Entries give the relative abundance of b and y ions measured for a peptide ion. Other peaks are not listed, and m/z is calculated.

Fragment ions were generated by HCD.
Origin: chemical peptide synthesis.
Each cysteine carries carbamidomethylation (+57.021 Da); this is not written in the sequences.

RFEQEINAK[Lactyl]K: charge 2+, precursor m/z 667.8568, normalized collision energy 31
> 147.113 (100) y1+
> 304.177 (6) b2+
> 345.664 (3) b5++
> 347.229 (75) y2+
> 402.206 (5) b6++
> 418.266 (29) y3+
> 433.219 (15) b3+
> 451.751 (1) y7++
> 459.227 (4) b7++
> 494.746 (14) b8++
> 516.272 (3) y8++
> 532.309 (21) y4+
> 561.278 (7) b4+
> 594.804 (4) b9++
> 645.393 (11) y5+
> 690.321 (42) b5+
> 774.436 (3) y6+
> 803.405 (36) b6+
> 902.494 (8) y7+
> 917.448 (46) b7+
> 988.485 (75) b8+
> 1031.537 (3) y8+
> 1178.605 (3) y9+
> 1188.601 (51) b9+

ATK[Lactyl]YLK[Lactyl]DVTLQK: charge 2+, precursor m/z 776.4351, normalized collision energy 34
> 147.113 (27) y1+
> 173.092 (24) b2+
> 275.171 (37) y2+
> 373.208 (48) b3+
> 388.255 (32) y3+
> 489.303 (63) y4+
> 508.803 (3) y8++
> 532.287 (3) b8++
> 536.271 (15) b4+
> 588.372 (32) y5+
> 639.353 (4) b10++
> 649.356 (5) b5+
> 690.393 (4) y10++
> 703.398 (60) y6+
> 849.472 (3) b6+
> 903.515 (90) y7+
> 1016.599 (87) y8+
> 1179.662 (100) y9+
> 1379.778 (14) y10+

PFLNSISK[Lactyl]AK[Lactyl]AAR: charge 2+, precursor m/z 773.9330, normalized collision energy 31
> 175.119 (50) y1+
> 245.128 (100) b2+
> 246.156 (17) y2+
> 317.193 (14) y3+
> 358.213 (29) b3+
> 472.255 (10) b4+
> 480.263 (4) b8++
> 559.287 (9) b5+
> 588.346 (4) y5+
> 725.407 (1) y12++
> 788.462 (14) y6+
> 875.495 (57) y7+
> 988.579 (33) y8+
> 1075.611 (28) y9+
> 1189.654 (38) y10+
> 1302.738 (39) y11+

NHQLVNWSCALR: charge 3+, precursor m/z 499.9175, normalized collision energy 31
> 175.119 (100) y1+
> 180.124 (3) y3++
> 252.109 (48) b2+
> 260.139 (3) y4++
> 288.203 (30) y2+
> 296.664 (2) b5++
> 303.655 (1) y5++
> 359.240 (19) y3+
> 380.168 (51) b3+
> 396.695 (5) y6++
> 446.725 (2) b7++
> 493.252 (54) b4+
> 503.250 (17) y8++
> 519.271 (68) y4+
> 592.320 (32) b5+
> 606.303 (97) y5+
> 706.363 (31) b6+
> 792.382 (29) y6+
> 892.442 (2) b7+
> 906.425 (19) y7+

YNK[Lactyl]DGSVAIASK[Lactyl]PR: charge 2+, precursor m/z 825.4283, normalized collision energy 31
> 175.119 (8) y1+
> 272.172 (43) y2+
> 278.114 (26) b2+
> 472.288 (14) y3+
> 478.230 (42) b3+
> 546.272 (2) b10++
> 559.320 (40) y4+
> 593.257 (12) b4+
> 630.357 (96) y5+
> 650.278 (4) b5+
> 686.875 (2) y12++
> 737.310 (5) b6+
> 743.441 (56) y6+
> 743.897 (1) y13++
> 814.478 (100) y7+
> 836.378 (3) b7+
> 907.416 (4) b8+
> 913.547 (36) y8+
> 1000.579 (21) y9+
> 1020.500 (2) b9+
> 1057.600 (61) y10+
> 1091.537 (1) b10+
> 1172.627 (66) y11+
> 1372.743 (15) y12+
> 1486.786 (1) y13+

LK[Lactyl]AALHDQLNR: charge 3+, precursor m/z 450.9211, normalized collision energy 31
> 175.119 (51) y1+
> 289.162 (7) y2+
> 314.207 (34) b2+
> 353.716 (1) b6++
> 385.245 (11) b3+
> 391.699 (79) y6++
> 402.246 (14) y3+
> 411.229 (8) b7++
> 448.241 (28) y7++
> 456.282 (29) b4+
> 475.259 (2) b8++
> 483.759 (31) y8++
> 519.278 (100) y9++
> 530.305 (50) y4+
> 569.366 (4) b5+
> 619.336 (60) y10++
> 645.331 (51) y5+
> 782.390 (34) y6+
> 821.452 (1) b7+
> 895.474 (7) y7+
> 949.510 (5) b8+
> 966.512 (8) y8+
> 1037.549 (4) y9+

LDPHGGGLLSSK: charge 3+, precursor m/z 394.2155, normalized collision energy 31
> 147.113 (20) y1+
> 161.092 (1) y3++
> 217.634 (2) y4++
> 229.118 (27) b2+
> 234.145 (16) y2+
> 317.651 (1) b7++
> 321.177 (22) y3+
> 326.171 (1) b3+
> 374.193 (1) b8++
> 428.238 (100) y9++
> 463.230 (3) b4+
> 476.764 (71) y10++
> 517.767 (1) b11++
> 534.278 (14) y11++
> 604.366 (4) y6+
> 634.294 (5) b7+
> 661.388 (8) y7+
> 718.409 (41) y8+
> 747.378 (4) b8+
> 855.468 (5) y9+

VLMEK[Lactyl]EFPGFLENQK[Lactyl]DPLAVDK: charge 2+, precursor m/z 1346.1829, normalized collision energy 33
> 147.113 (9) y1+
> 213.160 (23) b2+
> 262.140 (24) y2+
> 344.200 (10) b3+
> 361.208 (21) y3+
> 432.245 (28) y4+
> 473.243 (11) b4+
> 545.329 (3) y5+
> 642.382 (100) y6+
> 673.359 (11) b5+
> 757.409 (23) y7+
> 802.401 (17) b6+
> 871.952 (6) y15++
> 945.486 (3) y16++
> 949.470 (8) b7+
> 957.525 (13) y8+
> 1085.584 (4) y9+
> 1103.544 (5) b9+
> 1199.627 (15) y10+
> 1250.613 (3) b10+
> 1328.669 (13) y11+
> 1441.753 (12) y12+
> 1588.822 (5) y13+
> 1645.843 (6) y14+
> 1742.896 (47) y15+
> 1889.964 (9) y16+

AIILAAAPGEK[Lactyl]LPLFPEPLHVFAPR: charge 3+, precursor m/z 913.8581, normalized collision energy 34
> 172.108 (1) y3++
> 175.119 (6) y1+
> 185.128 (39) b2+
> 272.172 (8) y2+
> 298.213 (48) b3+
> 343.209 (6) y3+
> 363.706 (2) y6++
> 411.297 (11) b4+
> 468.774 (5) y8++
> 482.334 (13) b5+
> 490.277 (10) y4+
> 553.371 (14) b6+
> 581.822 (6) y10++
> 589.346 (7) y5+
> 624.408 (4) b7+
> 655.356 (5) y11++
> 726.405 (7) y6+
> 760.425 (7) y13++
> 816.967 (1) y14++
> 839.489 (2) y7+
> 936.541 (30) y8+
> 1058.583 (8) y18++
> 1065.584 (4) y9+
> 1094.102 (1) y19++
> 1129.620 (1) y20++
> 1162.637 (82) y10+
> 1309.705 (20) y11+
> 1422.789 (6) y12+
> 1519.842 (100) y13+
> 1632.926 (9) y14+
> 1833.042 (1) y15+

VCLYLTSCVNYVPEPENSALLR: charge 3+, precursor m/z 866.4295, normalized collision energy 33
> 175.119 (6) y1+
> 260.106 (12) b2+
> 288.203 (3) y2+
> 373.190 (9) b3+
> 401.287 (1) y3+
> 450.251 (12) y8++
> 472.324 (2) y4+
> 536.254 (4) b4+
> 559.356 (1) y5+
> 563.299 (3) y10++
> 649.338 (5) b5+
> 673.399 (6) y6+
> 750.385 (2) b6+
> 751.386 (1) y13++
> 802.442 (3) y7+
> 837.417 (1) b7+
> 899.495 (34) y8+
> 997.448 (2) b8+
> 1028.537 (2) y9+
> 1096.517 (2) b9+
> 1125.590 (100) y10+
> 1210.559 (4) b10+
> 1224.658 (5) y11+
> 1373.623 (2) b11+
> 1387.722 (2) y12+
> 1501.765 (1) y13+

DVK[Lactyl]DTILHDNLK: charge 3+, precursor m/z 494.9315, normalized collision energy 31
> 147.113 (56) y1+
> 215.103 (32) b2+
> 260.197 (12) y2+
> 313.666 (19) y5++
> 316.150 (43) b5++
> 370.208 (20) y6++
> 374.240 (17) y3+
> 415.219 (15) b3+
> 426.751 (6) y7++
> 429.234 (7) b7++
> 477.274 (33) y8++
> 489.267 (34) y4+
> 530.246 (1) b4+
> 534.788 (40) y9++
> 555.277 (2) b9++
> 626.326 (100) y5+
> 634.846 (88) y10++
> 684.380 (4) y11++
> 739.410 (64) y6+
> 852.494 (18) y7+
> 857.461 (1) b7+
> 953.541 (25) y8+
> 994.520 (2) b8+
> 1068.568 (17) y9+
> 1223.590 (1) b10+